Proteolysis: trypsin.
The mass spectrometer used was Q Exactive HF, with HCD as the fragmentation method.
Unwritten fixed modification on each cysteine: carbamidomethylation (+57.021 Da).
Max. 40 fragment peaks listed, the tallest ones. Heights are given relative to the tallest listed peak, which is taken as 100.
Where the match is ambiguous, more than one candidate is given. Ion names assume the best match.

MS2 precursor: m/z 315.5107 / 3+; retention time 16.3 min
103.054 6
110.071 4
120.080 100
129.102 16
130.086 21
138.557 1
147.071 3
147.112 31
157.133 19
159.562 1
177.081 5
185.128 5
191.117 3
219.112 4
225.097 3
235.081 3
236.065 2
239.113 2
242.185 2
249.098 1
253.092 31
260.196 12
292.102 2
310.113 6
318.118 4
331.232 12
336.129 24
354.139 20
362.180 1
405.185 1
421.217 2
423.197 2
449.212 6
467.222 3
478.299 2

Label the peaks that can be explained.
- y1+ +K, 147.112
- y2+ +L, 260.196
- y3+ +A, 331.232
- y4+ +F, 478.299
- b2+ +DH, 253.092
- b3+ +T, 354.139
- b4+ +L, 467.222
- y1-H2O+, 129.102
- y1-NH3+, 130.086
- y2-H2O+, 242.185
- b2-H2O+, 235.081
- b3-H2O+, 336.129
- b4-H2O+, 449.212
- a2+, 225.097
- AL-CO internal, 157.133
- AL internal, 185.128
- FA-CO internal, 191.117
- FA internal, 219.112
- HT internal, 239.113
- Imm-H, 110.071
- Imm-F, 120.080

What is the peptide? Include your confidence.
DHTLFALK (very high, 99%)